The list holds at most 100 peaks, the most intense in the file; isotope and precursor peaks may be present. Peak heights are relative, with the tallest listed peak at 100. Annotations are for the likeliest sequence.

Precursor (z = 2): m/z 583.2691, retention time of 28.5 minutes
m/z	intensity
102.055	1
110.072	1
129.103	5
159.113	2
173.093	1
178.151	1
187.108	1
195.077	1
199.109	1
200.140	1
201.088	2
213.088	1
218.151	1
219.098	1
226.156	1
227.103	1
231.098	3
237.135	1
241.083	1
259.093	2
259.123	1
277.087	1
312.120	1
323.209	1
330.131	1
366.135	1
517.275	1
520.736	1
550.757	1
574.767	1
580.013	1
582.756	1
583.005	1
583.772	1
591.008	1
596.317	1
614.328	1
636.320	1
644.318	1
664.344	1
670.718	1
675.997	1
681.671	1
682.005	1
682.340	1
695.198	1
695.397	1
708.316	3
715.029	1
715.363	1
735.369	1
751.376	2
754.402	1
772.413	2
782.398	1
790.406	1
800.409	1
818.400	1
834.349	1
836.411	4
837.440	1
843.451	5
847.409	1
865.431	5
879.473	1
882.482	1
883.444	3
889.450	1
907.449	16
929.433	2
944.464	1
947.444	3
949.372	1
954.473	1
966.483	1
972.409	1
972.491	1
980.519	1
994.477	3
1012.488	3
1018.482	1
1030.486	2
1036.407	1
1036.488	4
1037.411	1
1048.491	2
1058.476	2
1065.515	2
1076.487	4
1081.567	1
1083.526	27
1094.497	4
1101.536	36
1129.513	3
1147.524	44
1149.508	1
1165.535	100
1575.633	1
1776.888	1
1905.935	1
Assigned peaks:
ion	m/z
y2 +EA	219.098
y3 +M[Oxidation]	366.135
y5 +RW	708.316
y6 +K	836.411
y7 +A	907.449
y8 +E	1036.488
b2 +EE	259.093
b3 +A	330.131
b5 +KR	614.328
b6 +W	800.409
b7 +M[Oxidation]	947.444
b8 +E	1076.487
y2-H2O	201.088
y5-CH4SO	644.318
y6-H2O	818.400
y7-CH4SO	843.451
y8-CH4SO	972.491
y8-H2O	1018.482
b2-H2O	241.083
b3-H2O	312.120
b5-H2O	596.317
b6-H2O	782.398
b7-CH4SO	883.444
b7-H2O	929.433
b8-CH4SO	1012.488
b8-H2O	1058.476
a1	102.055
a2	231.098
a6	772.413
a8	1048.491
parent	1165.535
Best match: EEAKRWM[Oxidation]EA
How sure: 0.98
Elemental formula: C49H76N14O17S; Calculated mass: 1164.5234 Da; Precursor mass error: +0.2 ppm; Backbone bonds with an ion: 8 of 8; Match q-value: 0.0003; Measured neutral mass: 1164.524 Da; Order taken from the database: none

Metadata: Sample: Homo sapiens. The sample: strain: HCT116; material: colon cancer cells. Prep note: protease digestion skipped. The mass spectrometer was Orbitrap Fusion Lumos.